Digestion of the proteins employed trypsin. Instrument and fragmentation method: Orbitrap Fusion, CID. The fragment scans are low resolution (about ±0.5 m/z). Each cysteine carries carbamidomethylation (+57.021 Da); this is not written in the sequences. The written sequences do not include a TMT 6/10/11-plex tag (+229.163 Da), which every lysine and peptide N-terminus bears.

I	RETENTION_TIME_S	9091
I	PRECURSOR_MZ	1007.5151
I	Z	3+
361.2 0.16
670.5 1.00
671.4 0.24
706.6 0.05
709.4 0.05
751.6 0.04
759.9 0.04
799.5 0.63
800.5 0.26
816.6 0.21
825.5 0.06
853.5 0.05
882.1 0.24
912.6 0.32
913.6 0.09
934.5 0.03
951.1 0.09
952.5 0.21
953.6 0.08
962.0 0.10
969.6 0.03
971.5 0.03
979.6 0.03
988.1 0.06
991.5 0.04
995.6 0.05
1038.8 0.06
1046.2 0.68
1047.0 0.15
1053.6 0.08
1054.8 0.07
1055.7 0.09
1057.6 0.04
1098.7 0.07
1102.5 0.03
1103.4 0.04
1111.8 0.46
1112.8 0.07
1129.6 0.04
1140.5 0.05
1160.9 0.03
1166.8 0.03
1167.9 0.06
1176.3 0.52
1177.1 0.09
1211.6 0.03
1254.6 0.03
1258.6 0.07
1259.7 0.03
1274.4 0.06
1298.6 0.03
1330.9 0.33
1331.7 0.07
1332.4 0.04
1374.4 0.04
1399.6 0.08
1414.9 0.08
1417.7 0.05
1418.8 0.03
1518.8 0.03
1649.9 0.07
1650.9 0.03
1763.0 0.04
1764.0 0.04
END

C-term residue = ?
Arginine, R.

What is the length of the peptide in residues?
It has 24 residues.

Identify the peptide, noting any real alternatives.
1. EFAEFVTSNYTMLCSVLEPVISVR - high

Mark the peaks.
361.2 y3, 670.5 y6, 671.4 y6 M+1, 799.5 y7, 800.5 y7 M+1, 816.6 b12-H2O++, 853.5 b5, 882.1 b13++, 912.6 y8, 913.6 y8 M+1, 934.5 b6-H2O, 952.5 b6, 953.6 b6 M+1, 962.0 b14++, 1046.2 b16-H2O++, 1053.6 b7, 1098.7 y10, 1111.8 b17++, 1140.5 b8, 1176.3 b18++, 1254.6 b9, 1274.4 b20++, 1330.9 b21++, 1374.4 b22++, 1399.6 b10-H2O, 1414.9 b23-H2O++, 1417.7 b10, 1418.8 b10 M+1, 1518.8 b11, 1649.9 b12, 1650.9 b12 M+1, 1763.0 b13, 1764.0 b13 M+1

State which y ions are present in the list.
y3, y6, y7, y8 and y10.